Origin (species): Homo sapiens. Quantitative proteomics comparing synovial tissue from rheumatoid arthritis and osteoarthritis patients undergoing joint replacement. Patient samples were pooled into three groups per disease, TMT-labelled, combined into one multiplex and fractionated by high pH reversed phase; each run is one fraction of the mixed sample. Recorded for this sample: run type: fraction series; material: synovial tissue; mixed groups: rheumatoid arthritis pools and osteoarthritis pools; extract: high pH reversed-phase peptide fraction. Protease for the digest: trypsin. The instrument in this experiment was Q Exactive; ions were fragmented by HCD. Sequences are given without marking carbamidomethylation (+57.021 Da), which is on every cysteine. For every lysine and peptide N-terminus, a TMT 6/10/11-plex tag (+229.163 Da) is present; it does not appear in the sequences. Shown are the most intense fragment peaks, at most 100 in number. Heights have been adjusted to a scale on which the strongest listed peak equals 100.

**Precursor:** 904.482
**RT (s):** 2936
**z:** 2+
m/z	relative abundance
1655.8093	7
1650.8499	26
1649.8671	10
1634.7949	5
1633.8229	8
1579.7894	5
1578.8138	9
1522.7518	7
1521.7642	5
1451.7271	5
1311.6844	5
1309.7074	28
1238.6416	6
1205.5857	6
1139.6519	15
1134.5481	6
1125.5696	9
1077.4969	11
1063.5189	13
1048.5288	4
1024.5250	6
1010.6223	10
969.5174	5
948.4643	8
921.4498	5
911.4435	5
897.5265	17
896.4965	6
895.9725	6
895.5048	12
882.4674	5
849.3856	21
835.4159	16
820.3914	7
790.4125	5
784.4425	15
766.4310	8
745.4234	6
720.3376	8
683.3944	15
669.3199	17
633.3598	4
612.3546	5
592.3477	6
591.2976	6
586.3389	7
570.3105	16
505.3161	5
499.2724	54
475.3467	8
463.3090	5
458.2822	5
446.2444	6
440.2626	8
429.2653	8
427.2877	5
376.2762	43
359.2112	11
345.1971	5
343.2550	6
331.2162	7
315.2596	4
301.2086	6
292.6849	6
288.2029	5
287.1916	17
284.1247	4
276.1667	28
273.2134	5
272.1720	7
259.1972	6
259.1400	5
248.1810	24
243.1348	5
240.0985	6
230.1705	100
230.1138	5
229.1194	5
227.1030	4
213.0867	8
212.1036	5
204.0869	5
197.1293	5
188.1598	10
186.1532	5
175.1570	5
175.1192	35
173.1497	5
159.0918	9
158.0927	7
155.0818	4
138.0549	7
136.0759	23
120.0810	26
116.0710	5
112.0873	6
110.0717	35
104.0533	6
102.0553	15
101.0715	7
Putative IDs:
  GPDALTLLEYTETR, probability 0.90
Modified residues: only the fixed ones | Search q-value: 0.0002 | Taxon: Homo sapiens | Order not shown by the fragments: P2-D3, Y10-E12
Labelled peaks: 102.0553 E immonium, 112.0873 R-NH3 immonium, 136.0759 Y immonium, 158.0927 y1-NH3, 175.1192 y1, 230.1705 intact tag, 259.1400 y2-NH3, 259.1972 a1, 276.1667 y2, 284.1247 internal PDA, 287.1916 b1, 499.2724 b3, 570.3105 b4, 669.3199 y5, 683.3944 b5, 766.4310 b6-H2O, 784.4425 b6, 895.9725 prec-NH3++, 897.5265 b7, 911.4435 y7, 1010.6223 b8, 1024.5250 y8, 1125.5696 y9, 1139.6519 b9, 1238.6416 y10, 1309.7074 y11, 1521.7642 y13